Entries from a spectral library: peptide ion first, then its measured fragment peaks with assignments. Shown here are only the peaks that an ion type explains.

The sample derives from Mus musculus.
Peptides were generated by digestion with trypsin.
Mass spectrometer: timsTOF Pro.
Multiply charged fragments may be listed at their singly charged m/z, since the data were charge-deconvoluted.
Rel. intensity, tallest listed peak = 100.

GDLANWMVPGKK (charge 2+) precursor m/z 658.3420
286.138	8	b3
332.229	9	y3
429.279	100	y4
528.346	20	y5
771.309	9	b7-NH3
845.466	24	y7
870.380	8	b8-NH3
959.512	32	y8
1030.545	13	y9
Confidence: firm

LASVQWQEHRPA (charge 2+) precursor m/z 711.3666
343.209	69	y3
462.225	16	y7²⁺
575.800	15	y9²⁺
609.319	32	y5
668.340	16	b6-NH3
923.454	63	y7
1034.477	34	y8-NH3
1051.509	100	y8
1237.606	43	y10
Confidence: firm

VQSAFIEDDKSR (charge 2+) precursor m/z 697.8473
390.244	7	y3
620.293	24	y5
639.808	11	y11-NH3²⁺
749.343	45	y6
757.400	9	b7-H2O
862.426	100	y7
1009.507	3	y8
1080.528	8	y9
Confidence: firm

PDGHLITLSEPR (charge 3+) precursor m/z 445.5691
270.108	14	b3
272.170	32	y2
317.168	20	b6²⁺
379.168	56	a4
407.165	87	b4
488.241	77	y4
492.252	100	a5
520.246	54	b5
601.328	42	y5
702.381	62	y6
797.447	29	y7-H2O
815.460	56	y7
Confidence: good